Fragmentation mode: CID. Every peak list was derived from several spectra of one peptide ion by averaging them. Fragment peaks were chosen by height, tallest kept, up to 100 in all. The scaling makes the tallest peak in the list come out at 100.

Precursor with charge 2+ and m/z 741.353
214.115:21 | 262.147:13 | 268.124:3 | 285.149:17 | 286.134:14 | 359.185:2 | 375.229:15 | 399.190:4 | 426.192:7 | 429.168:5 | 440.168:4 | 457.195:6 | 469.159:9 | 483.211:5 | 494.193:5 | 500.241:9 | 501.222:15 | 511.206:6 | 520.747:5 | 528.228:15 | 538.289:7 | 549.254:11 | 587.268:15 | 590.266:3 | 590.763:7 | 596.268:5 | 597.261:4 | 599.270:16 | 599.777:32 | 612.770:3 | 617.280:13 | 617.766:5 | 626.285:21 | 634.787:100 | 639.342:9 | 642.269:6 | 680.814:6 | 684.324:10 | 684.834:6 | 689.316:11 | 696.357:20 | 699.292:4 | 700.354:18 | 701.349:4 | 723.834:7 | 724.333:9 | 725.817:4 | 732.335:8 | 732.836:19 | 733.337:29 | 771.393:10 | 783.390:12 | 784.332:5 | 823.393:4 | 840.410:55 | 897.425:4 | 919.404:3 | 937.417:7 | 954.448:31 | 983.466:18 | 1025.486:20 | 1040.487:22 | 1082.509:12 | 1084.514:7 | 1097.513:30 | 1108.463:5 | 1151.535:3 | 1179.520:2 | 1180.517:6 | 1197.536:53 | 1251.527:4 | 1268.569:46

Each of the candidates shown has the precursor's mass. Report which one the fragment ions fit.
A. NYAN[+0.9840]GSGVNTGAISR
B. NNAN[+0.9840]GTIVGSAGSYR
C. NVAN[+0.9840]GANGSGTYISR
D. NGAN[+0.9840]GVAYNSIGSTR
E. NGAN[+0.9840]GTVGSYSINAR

NVAN[+0.9840]GANGSGTYISR, choice C. b and y ions matched in the spectrum: 3 for A, 1 for B, 21 for C, 2 for D and 1 for E.

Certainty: 0.99
Fragment assignments:
mz,ion
634.787,y_13²⁺
840.410,y_8
1197.536,y_12
1268.569,y_13
954.448,y_9
733.337,precursor-NH3²⁺+i
214.115,b_2
1025.486,y_10
696.357,y_6
732.836,precursor-NH3²⁺
285.149,b_3
599.270,y_12²⁺
528.228,b_6
375.229,y_3
286.134,int(VAN[+0.9840])
262.147,y_2
1082.509,y_11
783.390,y_7
684.324,y_14²⁺
500.241,a_6
639.342,y_5
732.335,precursor-H2O²⁺
538.289,y_4
590.763,y_12-NH3²⁺
937.417,y_9-NH3
457.195,b_5
642.269,b_7
511.206,b_6-NH3
1180.517,y_12-NH3
684.834,y_14²⁺+i
823.393,y_8-NH3
440.168,b_5-NH3
1251.527,y_13-NH3
699.292,b_8
590.266,y_12-H2O²⁺
268.124,b_3-NH3
1179.520,y_12-H2O